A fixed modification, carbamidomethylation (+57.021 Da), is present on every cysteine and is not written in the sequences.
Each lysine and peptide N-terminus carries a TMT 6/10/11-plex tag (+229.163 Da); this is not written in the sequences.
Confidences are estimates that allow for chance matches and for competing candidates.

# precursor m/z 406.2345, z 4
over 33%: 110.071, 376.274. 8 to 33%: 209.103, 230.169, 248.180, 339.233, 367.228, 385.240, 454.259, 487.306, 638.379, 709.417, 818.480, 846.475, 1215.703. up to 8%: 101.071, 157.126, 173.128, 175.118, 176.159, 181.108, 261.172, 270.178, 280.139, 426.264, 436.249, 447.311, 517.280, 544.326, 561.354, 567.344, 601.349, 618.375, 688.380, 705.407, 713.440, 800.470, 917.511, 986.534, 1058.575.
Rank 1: HSLAAHASGGQK
Estimated probability: 0.99
Not ruled out: none found
PTMs: only the fixed ones
Formula: C64[13C]8H118N20[15N]2O20
Error: -0.8 ppm
Intensity explained: 81%
Protein match: Uncharacterized protein (NEMVEDRAFT_v1g244127, A7SBG1)
Measured neutral mass: 1620.909 Da
Fragment matches:
- immonium Q, 101.07
- immonium H, 110.07
- internal AH-CO, 181.11
- internal AH, 209.10
- tag ion, 230.17
- internal AAH, 280.14
- a1, 339.23
- b1, 367.23
- y1, 376.27
- a2, 426.26
- b2-H2O, 436.25
- b2, 454.26
- y2-NH3, 487.31
- y3-NH3, 544.33
- y3, 561.35
- b3, 567.34
- y4-NH3, 601.35
- y4, 618.38
- b4, 638.38
- y5-NH3, 688.38
- y5, 705.41
- b5, 709.42
- a6, 818.48
- b6, 846.48
- b7, 917.51
- b8-H2O, 986.53

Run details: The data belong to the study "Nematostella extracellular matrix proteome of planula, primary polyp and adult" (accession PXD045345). The sample analysed here came from Nematostella vectensis. Sample details: material: decellularized mesoglea (extracellular matrix). The digest was prepared with trypsin. Recorded on Q Exactive.